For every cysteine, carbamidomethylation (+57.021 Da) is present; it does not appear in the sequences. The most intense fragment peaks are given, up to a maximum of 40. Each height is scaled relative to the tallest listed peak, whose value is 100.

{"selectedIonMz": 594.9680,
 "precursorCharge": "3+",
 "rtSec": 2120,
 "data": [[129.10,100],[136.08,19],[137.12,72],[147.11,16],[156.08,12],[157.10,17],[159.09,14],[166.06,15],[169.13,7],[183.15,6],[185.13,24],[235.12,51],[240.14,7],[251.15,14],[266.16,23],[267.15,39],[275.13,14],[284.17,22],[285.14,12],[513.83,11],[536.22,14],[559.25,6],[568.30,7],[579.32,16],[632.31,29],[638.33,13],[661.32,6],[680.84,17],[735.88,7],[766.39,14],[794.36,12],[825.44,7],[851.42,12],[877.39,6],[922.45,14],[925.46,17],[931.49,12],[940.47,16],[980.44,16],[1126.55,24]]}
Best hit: FFKPHWDEKFHHK
Posterior probability: 0.99
Modified residues: none
Theoretical neutral mass: 1781.8790 Da
Error: +1.8 ppm
Matched intensity: 44%
Bond coverage: 8 of 12
Source protein: Serpin H1 (SERPINH1, P50454)
Species: Homo sapiens
Measured neutral mass: 1781.882 Da
Residues whose order the peaks leave open: F1-K3, E8-K9, F10-H11
Assigned peaks:
m/z 147.11: y_1
m/z 284.17: y_2
m/z 568.30: y_4
m/z 825.44: y_6
m/z 940.47: y_7
m/z 1126.55: y_8
m/z 632.31: y_9²⁺
m/z 680.84: y_10²⁺
m/z 129.10: y_1-H2O
m/z 922.45: y_7-H2O
m/z 735.88: y_11-H2O²⁺
m/z 267.15: a_2
m/z 536.22: internal-PHWD
m/z 559.25: internal-WDEK
m/z 159.09: imm(W)

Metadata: The sample derives from Homo sapiens. The sample: material: cultured colon cancer cells; method: Q Exactive LC-MS/MS. Spectra were acquired by HCD fragmentation.